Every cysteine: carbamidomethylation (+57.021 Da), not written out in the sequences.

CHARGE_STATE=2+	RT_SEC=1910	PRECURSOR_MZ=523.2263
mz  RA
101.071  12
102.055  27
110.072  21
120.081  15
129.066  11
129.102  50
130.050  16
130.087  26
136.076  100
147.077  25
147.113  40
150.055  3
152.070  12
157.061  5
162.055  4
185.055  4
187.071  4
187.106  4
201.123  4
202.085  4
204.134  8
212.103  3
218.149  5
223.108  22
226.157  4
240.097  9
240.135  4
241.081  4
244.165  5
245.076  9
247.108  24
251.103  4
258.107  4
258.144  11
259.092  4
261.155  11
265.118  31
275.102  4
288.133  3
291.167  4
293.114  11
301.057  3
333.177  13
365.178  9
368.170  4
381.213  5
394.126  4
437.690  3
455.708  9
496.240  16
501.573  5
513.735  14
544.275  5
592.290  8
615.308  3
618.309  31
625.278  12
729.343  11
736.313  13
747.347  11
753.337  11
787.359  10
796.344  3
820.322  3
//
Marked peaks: 101.07 [Imm-Q], 102.06 [a1], 129.10 [y1-18], 130.09 [y1-17], 136.08 [Imm-Y], 147.11 [y1], 187.07 [internal-GE], 240.10 [internal-QE-18], 258.11 [internal-QE], 258.14 [y2-18], 265.12 [a2], 275.10 [b2-18], 293.11 [b2], 333.18 [y3], 368.17 [y6-18^2+], 496.24 [y4], 625.28 [y5], 736.31 [y6-17], 753.34 [y6]
Match: EYQEYGEK
Certainty: 0.99
Not ruled out: none in contention
Chemical formula: C46H64N10O18 | Precursor error: -1.9 ppm | Bonds covered: 5 of 7 | Order not fixed by the main ion series: E1-Y2, G6-E7

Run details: Organism of origin: Homo sapiens. The sample: material: colorectal tissue, microdissected cells (FFPE); clinical group: adenoma. The digest was prepared with trypsin. Frag. method: HCD.